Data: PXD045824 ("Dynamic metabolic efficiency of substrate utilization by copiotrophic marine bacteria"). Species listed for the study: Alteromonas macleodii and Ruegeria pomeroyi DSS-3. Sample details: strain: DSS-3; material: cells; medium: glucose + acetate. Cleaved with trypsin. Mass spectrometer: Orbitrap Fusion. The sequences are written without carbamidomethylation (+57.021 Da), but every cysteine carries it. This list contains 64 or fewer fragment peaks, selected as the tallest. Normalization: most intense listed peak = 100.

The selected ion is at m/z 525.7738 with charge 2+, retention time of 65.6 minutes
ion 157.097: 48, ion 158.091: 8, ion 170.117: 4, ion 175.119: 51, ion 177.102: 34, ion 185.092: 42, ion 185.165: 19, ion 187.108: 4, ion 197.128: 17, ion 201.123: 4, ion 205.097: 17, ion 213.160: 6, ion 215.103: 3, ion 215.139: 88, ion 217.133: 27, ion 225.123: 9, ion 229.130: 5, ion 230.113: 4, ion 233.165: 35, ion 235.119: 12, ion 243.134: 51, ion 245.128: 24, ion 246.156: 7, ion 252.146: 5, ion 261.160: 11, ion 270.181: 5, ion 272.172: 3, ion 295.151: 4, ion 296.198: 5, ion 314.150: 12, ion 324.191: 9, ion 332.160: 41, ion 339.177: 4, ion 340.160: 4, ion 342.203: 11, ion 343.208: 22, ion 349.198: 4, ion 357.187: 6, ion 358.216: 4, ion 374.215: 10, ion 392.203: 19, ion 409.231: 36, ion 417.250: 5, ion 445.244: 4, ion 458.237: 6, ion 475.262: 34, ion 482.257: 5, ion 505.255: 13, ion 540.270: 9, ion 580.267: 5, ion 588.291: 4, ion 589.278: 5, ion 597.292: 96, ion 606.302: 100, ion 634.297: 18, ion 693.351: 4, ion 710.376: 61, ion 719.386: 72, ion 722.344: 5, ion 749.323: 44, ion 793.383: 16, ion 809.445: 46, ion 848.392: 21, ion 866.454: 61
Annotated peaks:
m/z 175.12: y1 +R
m/z 246.16: y2 +A
m/z 374.22: y3 +Q
m/z 475.26: y4 +T
m/z 606.30: y5 +M
m/z 719.39: y6 +I
m/z 866.45: y7 +F
m/z 482.26: y8^2+ +P
m/z 185.09: b2 +SP
m/z 332.16: b3 +F
m/z 445.24: b4 +I
m/z 158.09: y1-17
m/z 229.13: y2-17
m/z 357.19: y3-17
m/z 458.24: y4-17
m/z 588.29: y5-18
m/z 589.28: y5-17
m/z 314.15: b3-18
m/z 157.10: a2
m/z 417.25: a4
Possible peptides:
1) SPFIMTQAR (99%)
Molecular formula: C46H75N13O13S
Precursor mass error: +0.2 ppm
Protein: Beta-ketothiolase (bktB, Q5LWU3)
Position in protein: 122-130
Observed mass: 1049.533 Da
Order not fixed by the main ion series: none
Probably mixed in: EIVIGMPHR (2+), giving b2 243.13, b3 342.20, y3 409.23, y4 540.27, y5 597.29, y6 710.38, y7 809.45